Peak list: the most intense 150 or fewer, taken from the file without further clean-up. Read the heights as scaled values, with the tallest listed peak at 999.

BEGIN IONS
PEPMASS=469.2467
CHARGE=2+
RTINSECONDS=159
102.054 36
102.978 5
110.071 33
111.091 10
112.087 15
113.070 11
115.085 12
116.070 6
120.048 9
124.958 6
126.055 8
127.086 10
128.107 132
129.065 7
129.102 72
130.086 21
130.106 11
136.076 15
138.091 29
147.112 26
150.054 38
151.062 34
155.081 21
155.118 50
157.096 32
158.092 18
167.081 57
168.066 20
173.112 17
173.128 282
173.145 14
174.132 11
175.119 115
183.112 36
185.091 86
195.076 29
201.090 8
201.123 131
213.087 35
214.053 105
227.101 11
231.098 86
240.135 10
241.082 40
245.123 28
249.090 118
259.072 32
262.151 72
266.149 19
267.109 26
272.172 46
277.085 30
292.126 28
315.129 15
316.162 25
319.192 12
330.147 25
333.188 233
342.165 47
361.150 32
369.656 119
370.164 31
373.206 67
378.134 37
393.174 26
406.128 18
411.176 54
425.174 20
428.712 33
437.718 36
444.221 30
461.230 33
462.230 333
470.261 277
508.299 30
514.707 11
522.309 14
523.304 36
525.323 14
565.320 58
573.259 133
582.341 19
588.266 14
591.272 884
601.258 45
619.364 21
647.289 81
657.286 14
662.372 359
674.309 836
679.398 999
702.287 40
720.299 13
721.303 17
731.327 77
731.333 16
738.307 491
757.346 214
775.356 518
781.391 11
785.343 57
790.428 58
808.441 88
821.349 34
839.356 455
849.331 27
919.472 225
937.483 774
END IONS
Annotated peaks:
* 175.119 = y1 +R
* 272.172 = y2 +P
* 525.323 = y4 +PR
* 582.341 = y5 +G
* 679.398 = y6 +P
* 808.441 = y7 +E
* 158.092 = y1-NH3
* 508.299 = y4-NH3
* 565.320 = y5-NH3
* 662.372 = y6-NH3
* 790.428 = y7-H2O
* 241.082 = b2-H2O
* 102.054 = a1
* 231.098 = a2
* 937.483 = prec
* 112.087 = Imm-R-NH3
Assignment: EEPGPRPR (confidence 99%)
PTMs: none | Calculated monoisotopic mass: 936.4777 Da | Precursor error: +1.2 ppm | Share of listed intensity explained: 27% | Observed mass: 936.479 Da | Order not fixed by the main ion series: P5-R6
Likely co-fragmented peptide: VTM[Oxidation]EEASR (2+), giving b2 201.123, y2 262.151, y3 333.188, y4 462.230, y5 591.272, y6 738.307, y7 839.356

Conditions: The protein sample was treated with trypsin for digestion. These spectra were measured on Orbitrap Fusion Lumos.